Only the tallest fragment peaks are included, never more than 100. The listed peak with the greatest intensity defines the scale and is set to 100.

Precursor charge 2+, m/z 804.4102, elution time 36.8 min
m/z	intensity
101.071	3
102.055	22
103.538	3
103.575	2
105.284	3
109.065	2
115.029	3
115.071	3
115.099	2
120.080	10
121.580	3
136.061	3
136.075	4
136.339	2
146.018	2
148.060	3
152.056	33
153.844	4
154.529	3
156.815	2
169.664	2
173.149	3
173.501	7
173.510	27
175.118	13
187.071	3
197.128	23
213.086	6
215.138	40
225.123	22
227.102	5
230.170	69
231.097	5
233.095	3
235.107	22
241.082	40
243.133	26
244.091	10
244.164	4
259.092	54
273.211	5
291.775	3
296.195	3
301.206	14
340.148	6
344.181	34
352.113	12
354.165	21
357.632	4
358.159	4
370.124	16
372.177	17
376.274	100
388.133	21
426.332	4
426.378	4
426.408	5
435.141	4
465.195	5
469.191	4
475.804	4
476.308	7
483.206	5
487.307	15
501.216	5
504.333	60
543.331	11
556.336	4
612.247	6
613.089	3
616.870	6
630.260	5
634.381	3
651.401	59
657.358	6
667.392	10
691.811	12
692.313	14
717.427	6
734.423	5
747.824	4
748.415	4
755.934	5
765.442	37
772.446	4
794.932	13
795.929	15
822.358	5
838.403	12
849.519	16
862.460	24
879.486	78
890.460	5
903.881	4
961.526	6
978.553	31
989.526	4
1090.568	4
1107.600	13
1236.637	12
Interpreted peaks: y1 376.274, y2 504.333, y3 651.401, y4 765.442, y5 879.486, y6 978.553, y7 1107.600, y8 1236.637, b2 243.133, b3 372.177, b4 501.216, b5 630.260, y2-NH3 487.307, y4-NH3 748.415, y5-NH3 862.460, y6-NH3 961.526, y7-NH3 1090.568, b2-H2O 225.123, b3-H2O 354.165, b4-H2O 483.206, b5-H2O 612.247, a1 102.055, a2 215.138, a3 344.181, internal-EE-CO 231.097, internal-EE-H2O 241.082, internal-EE 259.092, internal-EEV-H2O 340.148, internal-EEV 358.159, internal-EEE-H2O 370.124, internal-EEE 388.133, Imm-Q 101.071, Imm-F 120.080, whole tag 230.170
Candidate: ELEEEVNNFQK[+229.1629] 0.99
Mods: a TMT 6/10/11-plex tag on K11
Formula: C67[13C]4H111N16[15N]O25
Monoisotopic mass: 1606.8042 Da
Mass error: +1.1 ppm
Matched intensity: 66%
Backbone bonds with an ion: 9 of 10
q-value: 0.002

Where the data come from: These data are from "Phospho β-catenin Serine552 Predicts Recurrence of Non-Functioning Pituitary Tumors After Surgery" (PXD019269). The sample is from Homo sapiens. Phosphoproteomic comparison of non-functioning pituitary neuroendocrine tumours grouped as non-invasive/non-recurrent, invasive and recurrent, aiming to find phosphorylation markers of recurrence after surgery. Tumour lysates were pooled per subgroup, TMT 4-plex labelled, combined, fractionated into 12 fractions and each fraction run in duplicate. Sample conditions: material: pituitary tumour tissue; clinical group: non-functioning pituitary tumour; extract: TiO2 phosphopeptide enrichment; tmt channels: non-invasive/non-recurrent (126), invasive (127, 129), recurrent (130); fraction: bRPLC fraction 4. Enzyme: trypsin. Instrument: LTQ Orbitrap, HCD.